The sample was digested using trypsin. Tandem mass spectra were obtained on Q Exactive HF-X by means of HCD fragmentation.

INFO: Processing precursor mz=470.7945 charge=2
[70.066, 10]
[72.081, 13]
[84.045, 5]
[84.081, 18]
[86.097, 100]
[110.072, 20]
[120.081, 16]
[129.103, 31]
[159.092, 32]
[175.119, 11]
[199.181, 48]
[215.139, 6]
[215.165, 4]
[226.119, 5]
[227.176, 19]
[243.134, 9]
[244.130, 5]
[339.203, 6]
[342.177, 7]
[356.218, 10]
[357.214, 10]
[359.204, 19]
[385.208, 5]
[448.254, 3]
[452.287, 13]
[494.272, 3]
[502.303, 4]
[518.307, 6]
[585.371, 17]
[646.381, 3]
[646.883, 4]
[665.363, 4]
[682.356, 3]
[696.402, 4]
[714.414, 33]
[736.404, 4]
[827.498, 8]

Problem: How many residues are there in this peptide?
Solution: It contains 8 residues.

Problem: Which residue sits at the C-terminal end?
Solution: Arginine, written R.

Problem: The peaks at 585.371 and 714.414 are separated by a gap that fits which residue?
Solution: Gap: 129.043 | Match: glutamate (E) | Residue mass: 129.043

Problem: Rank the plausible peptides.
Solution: ILELLPSR, probability 99%

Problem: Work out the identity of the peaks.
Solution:
86.097	immonium L/I
199.181	a2
714.414	y6
227.176	b2
359.204	y3
585.371	y5
175.119	y1
70.066	immonium P
356.218	b3
243.134	internal LE
827.498	y7
342.177	y3-NH3
215.139	internal LE-CO
84.045	immonium E-H2O
696.402	y6-H2O

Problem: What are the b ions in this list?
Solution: b2 and b3.